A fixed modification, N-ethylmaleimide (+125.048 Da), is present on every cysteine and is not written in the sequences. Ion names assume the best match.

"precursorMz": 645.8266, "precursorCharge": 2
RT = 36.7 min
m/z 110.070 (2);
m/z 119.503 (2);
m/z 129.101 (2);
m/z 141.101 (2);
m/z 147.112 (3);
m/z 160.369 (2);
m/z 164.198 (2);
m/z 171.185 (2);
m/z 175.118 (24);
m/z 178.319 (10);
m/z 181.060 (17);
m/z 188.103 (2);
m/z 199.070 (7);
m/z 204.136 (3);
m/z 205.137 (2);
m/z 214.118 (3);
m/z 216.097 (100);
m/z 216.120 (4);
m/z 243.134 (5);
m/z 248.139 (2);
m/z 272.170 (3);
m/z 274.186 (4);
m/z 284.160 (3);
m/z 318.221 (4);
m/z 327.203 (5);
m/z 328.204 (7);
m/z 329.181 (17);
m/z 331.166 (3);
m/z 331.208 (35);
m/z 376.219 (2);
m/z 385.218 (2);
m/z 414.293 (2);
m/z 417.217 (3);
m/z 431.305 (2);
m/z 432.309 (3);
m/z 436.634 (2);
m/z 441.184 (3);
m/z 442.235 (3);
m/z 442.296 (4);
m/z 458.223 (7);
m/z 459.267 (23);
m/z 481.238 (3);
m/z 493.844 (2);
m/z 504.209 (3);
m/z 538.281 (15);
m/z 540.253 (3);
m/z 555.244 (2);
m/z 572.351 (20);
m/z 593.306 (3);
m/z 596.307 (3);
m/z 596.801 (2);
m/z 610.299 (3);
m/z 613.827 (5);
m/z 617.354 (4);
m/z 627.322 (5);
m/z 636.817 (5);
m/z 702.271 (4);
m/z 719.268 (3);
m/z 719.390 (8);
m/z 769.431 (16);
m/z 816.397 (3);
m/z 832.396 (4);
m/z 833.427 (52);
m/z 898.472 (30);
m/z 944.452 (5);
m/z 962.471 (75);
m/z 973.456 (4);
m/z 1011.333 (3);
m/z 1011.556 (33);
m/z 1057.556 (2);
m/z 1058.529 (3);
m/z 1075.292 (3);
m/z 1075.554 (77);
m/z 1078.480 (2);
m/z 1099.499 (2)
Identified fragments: 175.12 -> y1; 188.10 -> a2; 199.07 -> b2-NH3; 216.10 -> b2; 243.13 -> int. IE; 274.19 -> y2; 329.18 -> b3; 331.21 -> y3; 385.22 -> y7-CH4SO^2; 417.22 -> y7^2; 442.24 -> y4-NH3; 458.22 -> b4; 459.27 -> y4; 504.21 -> int. IENM[Oxidation]; 538.28 -> y9^2; 555.24 -> b5-NH3; 572.35 -> y5; 593.31 -> y10-H2O^2; 613.83 -> prec-CH4SO^2; 636.82 -> prec-H2O^2; 702.27 -> b6-NH3; 719.39 -> y6; 769.43 -> y7-CH4SO; 816.40 -> y7-NH3; 833.43 -> y7; 898.47 -> y8-CH4SO; 944.45 -> y8-H2O; 962.47 -> y8; 1011.56 -> y9-CH4SO; 1058.53 -> y9-NH3; 1075.55 -> y9; 1099.50 -> b10-NH3
Plausible peptides:
1. SQIENM[Oxidation]IQGVR 99%
Mods: oxidation on M6
Calculated mass: 1289.6398 Da
Mass error: -0.9 ppm
Observed mass: 1289.639 Da
Residues whose order the peaks leave open: S1-Q2

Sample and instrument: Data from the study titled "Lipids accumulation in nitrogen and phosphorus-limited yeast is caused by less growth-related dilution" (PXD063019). Organisms in this study: Yarrowia lipolytica and Rhodotorula toruloides. Recorded for this sample: strain: IFO0880; material: cells; method: label-free data-dependent acquisition, Orbitrap Fusion Lumos. Proteins were subjected to digestion with trypsin. Fragmentation mode: HCD.